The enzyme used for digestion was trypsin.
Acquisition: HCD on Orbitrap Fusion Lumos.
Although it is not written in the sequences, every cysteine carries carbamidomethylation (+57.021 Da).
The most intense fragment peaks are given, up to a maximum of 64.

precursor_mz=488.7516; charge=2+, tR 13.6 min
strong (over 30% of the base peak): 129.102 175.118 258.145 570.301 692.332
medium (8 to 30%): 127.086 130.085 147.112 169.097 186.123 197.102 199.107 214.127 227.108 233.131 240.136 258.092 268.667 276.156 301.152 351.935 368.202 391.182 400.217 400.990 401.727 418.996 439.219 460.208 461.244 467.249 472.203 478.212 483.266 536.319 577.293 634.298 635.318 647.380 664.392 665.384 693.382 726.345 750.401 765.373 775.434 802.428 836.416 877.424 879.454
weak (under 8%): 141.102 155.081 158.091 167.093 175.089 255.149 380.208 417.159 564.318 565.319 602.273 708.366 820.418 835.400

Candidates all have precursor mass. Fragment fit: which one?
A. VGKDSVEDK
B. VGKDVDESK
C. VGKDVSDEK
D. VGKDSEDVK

C
Count of matched b and y ions: 7 for A, 7 for B, 9 for C and 6 for D.

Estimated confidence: confident
Ions assigned: a2 129.102; y1-NH3 130.085; y1 147.112; y2-H2O 258.145; y2 276.156; internal-GKD 301.152; y3 391.182; b4 400.217; internal-DVSD 417.159; y8^2 439.219; y4-H2O 460.208; y4 478.212; y5 577.293; y7 820.418; y8 877.424